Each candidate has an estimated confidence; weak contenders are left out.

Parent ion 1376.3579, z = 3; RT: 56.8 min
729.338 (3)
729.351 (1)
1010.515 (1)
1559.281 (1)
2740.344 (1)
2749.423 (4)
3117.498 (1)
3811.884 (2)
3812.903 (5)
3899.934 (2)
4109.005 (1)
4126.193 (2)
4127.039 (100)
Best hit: DISPGSTAPAIPYNYSMGAGGAPTIPLQDGKTYEVIAEFK
Posterior probability: 0.60
Annotation: {"y29+": 3117.498, "y29++": 1559.281, "y37+": 3811.884, "b8+": 729.338, "b11+": 1010.515, "parent+": 4127.039, "y37+ iso1": 3812.903}

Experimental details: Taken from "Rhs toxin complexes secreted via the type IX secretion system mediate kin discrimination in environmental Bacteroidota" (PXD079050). The sample comes from Chryseobacterium nematophagum. Sample conditions: material: culture supernatant (secreted proteins); time: overnight culture; extract: TCA precipitation. Peptides were produced with trypsin as the protease. Spectrometer: timsTOF HT.